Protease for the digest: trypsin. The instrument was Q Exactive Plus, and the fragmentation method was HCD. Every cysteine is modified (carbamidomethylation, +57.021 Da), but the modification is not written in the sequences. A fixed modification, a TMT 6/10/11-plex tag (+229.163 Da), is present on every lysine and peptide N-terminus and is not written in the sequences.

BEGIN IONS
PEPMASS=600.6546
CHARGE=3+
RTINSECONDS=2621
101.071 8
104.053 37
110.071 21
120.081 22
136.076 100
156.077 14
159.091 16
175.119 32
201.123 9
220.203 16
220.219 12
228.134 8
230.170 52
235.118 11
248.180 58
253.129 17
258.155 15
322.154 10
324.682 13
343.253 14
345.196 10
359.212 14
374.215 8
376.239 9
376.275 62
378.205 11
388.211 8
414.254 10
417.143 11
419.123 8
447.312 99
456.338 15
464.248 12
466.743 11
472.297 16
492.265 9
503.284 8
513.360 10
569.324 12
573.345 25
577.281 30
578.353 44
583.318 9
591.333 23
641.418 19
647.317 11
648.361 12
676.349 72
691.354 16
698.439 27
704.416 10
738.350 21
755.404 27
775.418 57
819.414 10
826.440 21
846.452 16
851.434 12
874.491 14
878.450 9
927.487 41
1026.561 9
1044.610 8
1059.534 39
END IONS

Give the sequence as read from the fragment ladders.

A precursor at m/z 600.6546 with charge 3+ means a neutral mass of 1798.942 Da.

Stepping through the y ions from the C-terminus, beginning from water plus a proton (19.018):
y1 376.275: +357.257 = K(+229.16)
y2 447.312: +71.037 = A
y3 578.353: +131.041 = M
MH+ - last y ion: 1221.60 = a gap that this step does not resolve

b series read N-terminus first; origin at a proton (1.007):
b1 343.253: +342.246 = L/I with the terminal +229.16
b2 456.338: +113.085 = L/I
b3 513.360: +57.022 = G
b4 641.418: +128.058 = Q
b5 698.439: +57.021 = G
b 1059.534: +361.095 = a gap that this step does not resolve

Between the cleavages of b 1059.534 and y 578.353, by the precursor mass: 163.07 = Y

Putting the steps together: LLGQG[361.095]YMAK. This is not a full sequence. Each L may be isoleucine.

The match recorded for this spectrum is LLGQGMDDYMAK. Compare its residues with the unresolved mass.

Gap 361.095 -> MDD (361.094)
Its calculated mass is 1798.936 Da, and the precursor gives 1798.942.

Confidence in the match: 0.99
Assignments:
101.071 → imm Q
104.053 → imm M
136.076 → imm Y
230.170 → whole tag
343.253 → b1
376.275 → y1
419.123 → internal GMDD
447.312 → y2
456.338 → b2
513.360 → b3
578.353 → y3
641.418 → b4
698.439 → b5
927.487 → b7-NH3
1059.534 → b8